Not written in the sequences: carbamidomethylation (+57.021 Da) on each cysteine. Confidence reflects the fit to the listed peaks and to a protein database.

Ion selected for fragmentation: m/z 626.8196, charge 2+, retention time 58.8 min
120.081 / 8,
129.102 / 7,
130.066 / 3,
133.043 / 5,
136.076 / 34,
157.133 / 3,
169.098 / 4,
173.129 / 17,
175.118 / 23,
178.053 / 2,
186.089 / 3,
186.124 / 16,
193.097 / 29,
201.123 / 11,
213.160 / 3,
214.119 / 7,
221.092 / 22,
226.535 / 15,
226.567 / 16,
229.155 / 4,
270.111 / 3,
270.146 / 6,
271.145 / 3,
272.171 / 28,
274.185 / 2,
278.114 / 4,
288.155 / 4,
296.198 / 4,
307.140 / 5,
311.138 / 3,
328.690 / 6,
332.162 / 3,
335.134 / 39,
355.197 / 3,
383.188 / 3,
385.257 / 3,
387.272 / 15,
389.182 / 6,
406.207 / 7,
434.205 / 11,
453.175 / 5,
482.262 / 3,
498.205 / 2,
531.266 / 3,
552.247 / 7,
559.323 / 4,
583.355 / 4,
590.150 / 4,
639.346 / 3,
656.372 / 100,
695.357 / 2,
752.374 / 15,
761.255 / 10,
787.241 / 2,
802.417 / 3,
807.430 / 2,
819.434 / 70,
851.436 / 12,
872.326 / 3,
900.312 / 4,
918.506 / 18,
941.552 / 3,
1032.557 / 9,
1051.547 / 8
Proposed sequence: GYNVYPGDIVR (confident, 99%)
Modifications: none
Molecular formula: C57H85N15O17
Theoretical neutral mass: 1251.6248 Da
Protein: Polysaccharide export protein (CBS1_08485, A0ABX5QT95)
Measured neutral mass: 1251.625 Da
Residues the ladder does not order: G1-Y2, G7-D8
Fragment matches: 175.118 is y1 | 274.185 is y2 | 387.272 is y3 | 559.323 is y5 | 656.372 is y6 | 328.690 is y6(2+) | 819.434 is y7 | 918.506 is y8 | 1032.557 is y9 | 221.092 is b2 | 335.134 is b3 | 434.205 is b4 | 639.346 is y6-17 | 802.417 is y7-17 | 193.097 is a2 | 307.140 is a3 | 406.207 is a4 | 186.124 is int. NV-28 | 213.160 is int. IV | 214.119 is int. NV | 270.111 is int. PGD | 278.114 is int. YN | 482.262 is int. PGDIV | 136.076 is immonium Y

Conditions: Organism(s): Fervidobacterium changbaicum. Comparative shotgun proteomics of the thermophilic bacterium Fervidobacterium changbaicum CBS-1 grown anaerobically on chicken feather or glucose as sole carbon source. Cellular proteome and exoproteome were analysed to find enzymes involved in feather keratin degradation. The sample: strain: CBS-1; genome: CP026721. Proteins were subjected to digestion with trypsin. For these measurements the instrument was Orbitrap Exploris 480.